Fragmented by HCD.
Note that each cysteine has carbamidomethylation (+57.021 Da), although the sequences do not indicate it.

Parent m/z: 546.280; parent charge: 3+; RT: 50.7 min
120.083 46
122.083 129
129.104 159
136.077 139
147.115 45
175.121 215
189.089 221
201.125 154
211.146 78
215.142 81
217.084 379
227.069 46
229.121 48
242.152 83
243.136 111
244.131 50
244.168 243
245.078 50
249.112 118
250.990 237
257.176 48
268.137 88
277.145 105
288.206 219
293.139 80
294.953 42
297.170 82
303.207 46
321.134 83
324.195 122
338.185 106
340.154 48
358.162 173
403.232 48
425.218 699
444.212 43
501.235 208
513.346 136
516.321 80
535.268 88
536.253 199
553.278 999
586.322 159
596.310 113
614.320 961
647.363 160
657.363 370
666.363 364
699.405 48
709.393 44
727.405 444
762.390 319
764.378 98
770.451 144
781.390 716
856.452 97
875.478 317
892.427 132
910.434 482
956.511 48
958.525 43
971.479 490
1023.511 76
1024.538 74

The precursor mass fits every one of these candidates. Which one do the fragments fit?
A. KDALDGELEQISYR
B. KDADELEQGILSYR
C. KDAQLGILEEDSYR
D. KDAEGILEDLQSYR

The answer is D, KDAEGILEDLQSYR. b and y ions that find a matching peak: 6 for A, 4 for B, 4 for C and 16 for D.

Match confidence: 0.99
Assignments: 136.077 is Imm-Y | 175.121 is y1 | 201.125 is internal DL-CO | 215.142 is internal LE-CO | 217.084 is internal ED-CO | 227.069 is internal ED-H2O | 229.121 is internal DL | 242.152 is internal LQ | 243.136 is internal LE | 244.131 is b2 | 245.078 is internal ED | 268.137 is y4-H2O(2+) | 277.145 is y4(2+) | 338.185 is y2 | 340.154 is internal LED-H2O | 358.162 is internal LED | 425.218 is y3 | 444.212 is b4 | 501.235 is b5 | 535.268 is y4-H2O | 536.253 is y4-NH3 | 553.278 is y4 | 586.322 is a6 | 596.310 is b6-H2O | 614.320 is b6 | 666.363 is y5 | 699.405 is a7 | 709.393 is b7-H2O | 727.405 is b7 | 781.390 is y6 | 856.452 is b8 | 892.427 is y7-H2O | 910.434 is y7 | 971.479 is b9 | 1023.511 is y8